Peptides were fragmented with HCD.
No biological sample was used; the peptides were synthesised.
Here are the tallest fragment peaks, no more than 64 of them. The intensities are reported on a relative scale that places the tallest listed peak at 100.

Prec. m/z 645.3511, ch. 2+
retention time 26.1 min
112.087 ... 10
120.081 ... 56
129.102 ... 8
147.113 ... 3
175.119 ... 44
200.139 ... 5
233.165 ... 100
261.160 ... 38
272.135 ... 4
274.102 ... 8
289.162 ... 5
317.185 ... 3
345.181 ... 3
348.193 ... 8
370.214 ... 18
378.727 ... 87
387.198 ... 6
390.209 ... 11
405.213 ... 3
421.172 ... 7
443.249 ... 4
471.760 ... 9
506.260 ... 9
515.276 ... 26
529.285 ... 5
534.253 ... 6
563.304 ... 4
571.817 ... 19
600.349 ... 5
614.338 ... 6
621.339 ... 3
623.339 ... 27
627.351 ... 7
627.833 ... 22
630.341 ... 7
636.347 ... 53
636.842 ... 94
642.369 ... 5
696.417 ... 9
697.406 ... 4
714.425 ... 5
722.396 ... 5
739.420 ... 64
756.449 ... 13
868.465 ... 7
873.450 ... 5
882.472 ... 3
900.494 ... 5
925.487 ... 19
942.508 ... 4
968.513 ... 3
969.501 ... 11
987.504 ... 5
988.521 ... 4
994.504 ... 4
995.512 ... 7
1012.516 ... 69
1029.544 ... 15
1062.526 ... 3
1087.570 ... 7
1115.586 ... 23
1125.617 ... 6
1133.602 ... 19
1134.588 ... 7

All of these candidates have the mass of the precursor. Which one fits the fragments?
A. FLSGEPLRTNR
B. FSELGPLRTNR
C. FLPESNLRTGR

Answer: A, FLSGEPLRTNR. Matched b and y ion counts: 17 for A, 9 for B and 6 for C.

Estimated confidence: 99%
Assignments:
112.087 immonium R-NH3
120.081 immonium F
175.119 y(1)
233.165 a(2)
261.160 b(2)
272.135 y(2)-NH3
274.102 SGE internal
289.162 y(2)
348.193 b(3)
370.214 y(6)-NH3++
378.727 y(6)++
390.209 y(3)
405.213 b(4)
443.249 y(7)++
471.760 y(8)++
506.260 a(5)
515.276 y(9)++
529.285 y(4)-NH3
534.253 b(5)
563.304 y(10)-NH3++
571.817 y(10)++
636.347 prec-H2O++
636.842 prec-NH3++
642.369 y(5)-NH3
739.420 y(6)-NH3
756.449 y(6)
868.465 y(7)-NH3
900.494 b(8)
925.487 y(8)-NH3
942.508 y(8)
1012.516 y(9)-NH3
1029.544 y(9)
1115.586 b(10)